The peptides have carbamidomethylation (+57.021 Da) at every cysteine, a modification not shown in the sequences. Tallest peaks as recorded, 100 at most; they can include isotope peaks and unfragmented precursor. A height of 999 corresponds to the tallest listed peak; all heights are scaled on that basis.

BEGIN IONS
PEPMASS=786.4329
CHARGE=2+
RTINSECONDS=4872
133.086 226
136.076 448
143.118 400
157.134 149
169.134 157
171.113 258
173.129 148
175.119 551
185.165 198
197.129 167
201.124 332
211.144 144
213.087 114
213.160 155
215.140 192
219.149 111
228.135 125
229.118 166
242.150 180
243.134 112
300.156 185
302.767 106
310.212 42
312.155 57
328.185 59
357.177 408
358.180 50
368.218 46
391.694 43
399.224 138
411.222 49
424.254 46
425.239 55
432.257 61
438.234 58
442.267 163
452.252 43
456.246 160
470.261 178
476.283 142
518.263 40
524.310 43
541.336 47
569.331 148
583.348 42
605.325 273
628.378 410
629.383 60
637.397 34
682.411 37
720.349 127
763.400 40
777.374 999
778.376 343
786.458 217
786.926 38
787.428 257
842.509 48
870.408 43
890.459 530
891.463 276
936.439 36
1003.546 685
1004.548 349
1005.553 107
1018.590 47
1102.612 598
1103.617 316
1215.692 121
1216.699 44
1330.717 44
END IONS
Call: GIADLVLLGDETTVR, 99%
Elemental formula: C68H118N18O24 | Share of listed intensity explained: 69% | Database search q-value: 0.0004
Peaks accounted for: 777.37 is y7 | 1003.55 is y9 | 1102.61 is y10 | 175.12 is y1 | 890.46 is y8 | 357.18 is b4 | 143.12 is a2 | 1004.55 is y9 isotope | 778.38 is y7 isotope | 201.12 is int(TV) | 1103.62 is y10 isotope | 891.46 is y8 isotope | 605.33 is y5 | 171.11 is b2 | 185.17 is int(LV-CO) | 300.16 is int(IAD) | 242.15 is b3 | 470.26 is b5 | 229.12 is int(DL) | 442.27 is a5 | 213.16 is int(LV) | 173.13 is int(TV-CO) | 569.33 is b6 | 476.28 is y4 | 399.22 is int(ADLV) | 720.35 is y6 | 1215.69 is y11 | 1005.55 is y9 2nd isotope | 328.19 is int(DLV) | 358.18 is b4 isotope | 541.34 is a6 | 1216.70 is y11 isotope | 1330.72 is y12 | 452.25 is b5-H2O | 682.41 is b7

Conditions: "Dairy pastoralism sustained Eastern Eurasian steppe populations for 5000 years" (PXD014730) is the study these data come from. The sample: organism: Homo sapiens (ancient); material: dental calculus; extract: demineralized, SP3 protein extraction. Proteins were cut into peptides with trypsin. Instrument for these spectra: Q Exactive.